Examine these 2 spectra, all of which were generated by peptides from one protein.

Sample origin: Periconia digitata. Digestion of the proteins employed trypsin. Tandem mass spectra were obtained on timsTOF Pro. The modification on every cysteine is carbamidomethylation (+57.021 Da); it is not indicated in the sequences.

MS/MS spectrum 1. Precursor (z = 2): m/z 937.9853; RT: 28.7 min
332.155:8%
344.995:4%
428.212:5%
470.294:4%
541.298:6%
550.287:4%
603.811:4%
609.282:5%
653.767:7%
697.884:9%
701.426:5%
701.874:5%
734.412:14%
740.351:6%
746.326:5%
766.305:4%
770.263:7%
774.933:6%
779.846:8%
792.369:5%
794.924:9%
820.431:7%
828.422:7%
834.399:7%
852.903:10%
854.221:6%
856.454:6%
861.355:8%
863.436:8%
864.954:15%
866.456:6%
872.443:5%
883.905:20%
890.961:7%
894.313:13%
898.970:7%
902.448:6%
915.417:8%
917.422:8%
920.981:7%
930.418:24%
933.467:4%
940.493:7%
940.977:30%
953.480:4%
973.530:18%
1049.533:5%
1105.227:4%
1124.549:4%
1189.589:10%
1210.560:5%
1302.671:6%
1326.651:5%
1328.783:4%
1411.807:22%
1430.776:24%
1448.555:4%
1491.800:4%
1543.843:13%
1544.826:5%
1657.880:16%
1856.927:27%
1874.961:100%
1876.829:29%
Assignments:
- 332.155: y3 +NAQ
- 902.448: y8
- 470.294: b4
- 734.412: b6 +TY
- 973.530: b9 +PAA
- 1189.589: b11 +SE
- 1430.776: b13 +QL
- 1543.843: b14 +I
- 1657.880: b15 +N
- 864.954: b16^2 +A
- 428.212: y4-NH3
- 541.298: y5-NH3
- 1124.549: y11-NH3
- 820.431: b15-H2O^2
- 856.454: b16-NH3^2
Possible sequences:
1. KVLETYPAASEQLINAQ, probability 99%

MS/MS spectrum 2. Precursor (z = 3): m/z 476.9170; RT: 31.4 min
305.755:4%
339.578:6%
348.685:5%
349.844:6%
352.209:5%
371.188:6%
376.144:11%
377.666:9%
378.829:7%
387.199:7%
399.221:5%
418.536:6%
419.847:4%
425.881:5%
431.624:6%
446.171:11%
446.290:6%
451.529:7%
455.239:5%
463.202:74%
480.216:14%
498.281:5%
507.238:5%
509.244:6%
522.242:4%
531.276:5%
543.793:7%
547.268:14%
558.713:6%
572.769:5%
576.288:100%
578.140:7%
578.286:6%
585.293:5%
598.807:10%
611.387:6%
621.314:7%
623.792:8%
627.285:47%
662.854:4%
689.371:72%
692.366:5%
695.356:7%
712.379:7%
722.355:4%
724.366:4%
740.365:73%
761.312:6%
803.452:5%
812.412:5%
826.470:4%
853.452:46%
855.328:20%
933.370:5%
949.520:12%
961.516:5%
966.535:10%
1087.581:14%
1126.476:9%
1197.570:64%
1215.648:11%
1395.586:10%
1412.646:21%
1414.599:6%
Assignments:
- 463.202: y3 +CQR
- 576.288: y4 +L
- 689.371: y5 +L
- 949.520: y7 +FL
- 543.793: y8^2 +H
- 480.216: b4
- 627.285: b5 +F
- 740.365: b6 +L
- 853.452: b7 +L
- 966.535: b8 +L
- 722.355: b6-H2O
Possible sequences:
1. DVQHFLLLCQR, probability 99%

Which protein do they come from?
Fatty acid synthase subunit beta (PDIGIT_LOCUS13349, A0A9W4UNV6).